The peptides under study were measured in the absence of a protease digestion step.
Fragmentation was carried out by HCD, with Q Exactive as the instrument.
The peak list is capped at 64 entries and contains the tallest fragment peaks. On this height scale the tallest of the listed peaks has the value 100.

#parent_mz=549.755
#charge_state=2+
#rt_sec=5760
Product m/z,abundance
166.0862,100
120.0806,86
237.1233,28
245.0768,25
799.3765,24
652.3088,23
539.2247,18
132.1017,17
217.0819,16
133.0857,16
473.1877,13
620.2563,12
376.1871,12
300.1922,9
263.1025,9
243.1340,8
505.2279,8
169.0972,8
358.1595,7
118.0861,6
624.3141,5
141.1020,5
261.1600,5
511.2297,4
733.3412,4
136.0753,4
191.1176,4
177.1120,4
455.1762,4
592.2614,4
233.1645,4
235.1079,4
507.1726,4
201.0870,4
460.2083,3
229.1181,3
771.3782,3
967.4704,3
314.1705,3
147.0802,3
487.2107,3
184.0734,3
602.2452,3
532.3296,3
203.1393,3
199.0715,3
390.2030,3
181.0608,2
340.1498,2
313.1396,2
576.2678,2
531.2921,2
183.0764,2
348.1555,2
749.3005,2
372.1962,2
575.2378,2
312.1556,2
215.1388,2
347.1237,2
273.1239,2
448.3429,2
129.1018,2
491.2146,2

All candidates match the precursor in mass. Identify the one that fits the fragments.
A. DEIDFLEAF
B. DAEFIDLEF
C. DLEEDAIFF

Pick A, DEIDFLEAF.

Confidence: 99%
Interpreted peaks: 120.0806 -> immonium F, 166.0862 -> y1, 183.0764 -> int. EA-H2O, 201.0870 -> int. EA, 215.1388 -> int. EI-CO, 217.0819 -> a2, 229.1181 -> int. ID, 233.1645 -> int. FL-CO, 235.1079 -> int. DF-CO, 237.1233 -> y2, 243.1340 -> int. EI, 245.0768 -> b2, 261.1600 -> int. FL, 263.1025 -> int. DF, 314.1705 -> int. LEA, 340.1498 -> b3-H2O, 348.1555 -> y3-H2O, 358.1595 -> b3, 376.1871 -> int. IDF, 390.2030 -> int. FLE, 455.1762 -> b4-H2O, 473.1877 -> b4, 505.2279 -> int. EIDF, 592.2614 -> a5, 602.2452 -> b5-H2O, 620.2563 -> b5, 733.3412 -> b6